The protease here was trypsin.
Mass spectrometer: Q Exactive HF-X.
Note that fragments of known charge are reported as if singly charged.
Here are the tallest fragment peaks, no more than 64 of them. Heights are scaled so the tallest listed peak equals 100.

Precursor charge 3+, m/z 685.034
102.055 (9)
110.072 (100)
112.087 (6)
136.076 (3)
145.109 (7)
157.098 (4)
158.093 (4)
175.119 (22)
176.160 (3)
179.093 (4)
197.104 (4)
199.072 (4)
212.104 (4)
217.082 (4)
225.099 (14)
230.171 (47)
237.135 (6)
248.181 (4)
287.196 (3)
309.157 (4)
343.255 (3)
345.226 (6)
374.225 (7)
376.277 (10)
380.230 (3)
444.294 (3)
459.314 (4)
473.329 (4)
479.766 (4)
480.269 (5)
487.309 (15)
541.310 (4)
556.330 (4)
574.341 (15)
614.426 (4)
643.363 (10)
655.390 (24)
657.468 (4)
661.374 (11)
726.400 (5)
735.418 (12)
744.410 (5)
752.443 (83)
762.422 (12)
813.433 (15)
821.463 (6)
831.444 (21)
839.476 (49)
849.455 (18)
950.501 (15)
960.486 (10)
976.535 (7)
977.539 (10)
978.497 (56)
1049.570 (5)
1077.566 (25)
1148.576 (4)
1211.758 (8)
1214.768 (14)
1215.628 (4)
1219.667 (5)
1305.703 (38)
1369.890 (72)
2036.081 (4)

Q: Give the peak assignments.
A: {"175.119": "y1", "345.226": "y3", "444.294": "y4", "655.390": "y6", "752.443": "y7", "839.476": "y8", "976.535": "y9", "287.196": "b1", "374.225": "b2", "487.309": "b3", "574.341": "b4", "661.374": "b5", "762.422": "b6", "849.455": "b7", "978.497": "b8", "1077.566": "b9", "158.093": "y1-NH3", "541.310": "y5-NH3", "735.418": "y7-NH3", "821.463": "y8-H2O", "479.766": "y9-H2O^2", "556.330": "b4-H2O", "643.363": "b5-H2O", "744.410": "b6-H2O", "831.444": "b7-H2O", "960.486": "b8-H2O", "459.314": "a3", "950.501": "a8", "1049.570": "a9", "157.098": "VG internal", "197.104": "HS-CO internal", "199.072": "SE-H2O internal", "212.104": "PN internal", "217.082": "SE internal", "225.099": "HS internal", "237.135": "VH internal", "309.157": "PPN internal", "102.055": "immonium E", "110.072": "immonium H", "112.087": "immonium R-NH3", "230.171": "cleaved tag"}

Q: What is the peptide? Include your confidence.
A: [TMT6plex]-GSISSTSEVHSPPNVGLR
Chance of being right: 99%

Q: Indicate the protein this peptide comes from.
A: PH-interacting protein (PHIP, Q8WWQ0), residues 673 to 690.

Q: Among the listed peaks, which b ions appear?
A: b1, b2, b3, b4, b5, b6, b7, b8 and b9.

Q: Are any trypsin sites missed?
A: Zero.

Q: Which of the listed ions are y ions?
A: y1, y3, y4, y6, y7, y8 and y9.